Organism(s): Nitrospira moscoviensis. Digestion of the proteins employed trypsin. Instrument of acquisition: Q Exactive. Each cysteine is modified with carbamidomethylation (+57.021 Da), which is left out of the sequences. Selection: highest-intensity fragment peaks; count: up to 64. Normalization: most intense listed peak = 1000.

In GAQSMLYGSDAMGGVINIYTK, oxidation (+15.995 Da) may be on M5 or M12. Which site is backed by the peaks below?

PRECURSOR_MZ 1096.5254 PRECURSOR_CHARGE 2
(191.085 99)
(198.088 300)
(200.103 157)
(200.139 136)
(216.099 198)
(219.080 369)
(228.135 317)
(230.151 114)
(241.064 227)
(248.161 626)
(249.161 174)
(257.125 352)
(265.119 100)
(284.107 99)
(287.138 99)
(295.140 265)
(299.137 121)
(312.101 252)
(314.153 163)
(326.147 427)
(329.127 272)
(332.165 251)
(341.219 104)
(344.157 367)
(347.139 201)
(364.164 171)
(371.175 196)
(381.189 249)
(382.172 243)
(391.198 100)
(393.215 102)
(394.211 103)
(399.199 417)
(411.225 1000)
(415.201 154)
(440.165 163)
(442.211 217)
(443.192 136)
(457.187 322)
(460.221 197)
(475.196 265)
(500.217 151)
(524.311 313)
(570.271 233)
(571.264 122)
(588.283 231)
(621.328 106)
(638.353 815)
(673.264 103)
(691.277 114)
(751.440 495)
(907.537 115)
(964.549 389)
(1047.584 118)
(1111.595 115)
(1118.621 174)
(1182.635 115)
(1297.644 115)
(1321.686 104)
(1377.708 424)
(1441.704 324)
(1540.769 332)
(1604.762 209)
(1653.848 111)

The ion evidence from b5 at 475.196, b6 at 588.283 and y14 at 1441.704 matches a modified M12 and not a modification on M5. With the modification at M12, the peptide reads GAQSMLYGSDAM(+15.99)GGVINIYTK.

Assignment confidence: 99%
Peak labels:
mz,ion
191.085,internal SM-28
198.088,internal QS-18
200.103,internal AQ
200.139,internal IN-28
216.099,internal QS
219.080,internal SM
228.135,internal IN
230.151,y2-18
248.161,y2
257.125,b3
265.119,internal YT
287.138,internal AQS
314.153,internal SML-18
326.147,b4-18
329.127,internal QSM-18
332.165,internal SML
341.219,internal INI
344.157,b4
347.139,internal QSM
391.198,internal NIY
393.215,y3-18
411.225,y3
457.187,b5-18
460.221,internal QSML
475.196,b5
524.311,y4
570.271,b6-18
571.264,b6-17
588.283,b6
621.328,y5-17
638.353,y5
751.440,y6
907.537,y8
964.549,y9
1047.584,y10-64
1111.595,y10
1118.621,y11-64
1182.635,y11
1297.644,y12
1377.708,y14-64
1441.704,y14
1540.769,y15-64
1604.762,y15
1653.848,y16-64